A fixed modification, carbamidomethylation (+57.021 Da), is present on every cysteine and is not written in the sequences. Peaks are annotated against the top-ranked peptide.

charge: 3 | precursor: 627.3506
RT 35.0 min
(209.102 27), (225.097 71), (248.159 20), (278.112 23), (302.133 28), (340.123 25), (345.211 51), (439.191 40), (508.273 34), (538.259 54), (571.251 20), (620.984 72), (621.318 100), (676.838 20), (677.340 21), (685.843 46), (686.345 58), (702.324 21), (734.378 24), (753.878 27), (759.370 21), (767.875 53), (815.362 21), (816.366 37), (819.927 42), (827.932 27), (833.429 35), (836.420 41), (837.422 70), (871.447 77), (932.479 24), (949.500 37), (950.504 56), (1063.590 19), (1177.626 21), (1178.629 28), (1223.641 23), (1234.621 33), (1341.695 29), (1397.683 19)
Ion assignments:
| m/z | ion |
|---|---|
| 1223.641 | y10 |
| 819.927 | y14++ |
| 949.500 | b8 |
| 932.479 | b8-NH3 |
Proposed peptide: LKDATKYESTLELLQK
Estimated probability: 60%
Another precursor seems to contribute: HSDVVYNLIGRDYPTK, 3+, precursor 626.32. Ions: b2 225.097, y2 248.159, b3 340.123, y3 345.211, b4 439.191, y4 508.273, b5 538.259, y7 836.420

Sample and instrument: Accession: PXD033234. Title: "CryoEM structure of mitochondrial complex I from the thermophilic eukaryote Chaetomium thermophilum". Biological source: Thermochaetoides thermophila. Sample details: material: purified mitochondrial complex I. The protease here was trypsin. Recorded with HCD fragmentation (instrument: Orbitrap Fusion Lumos).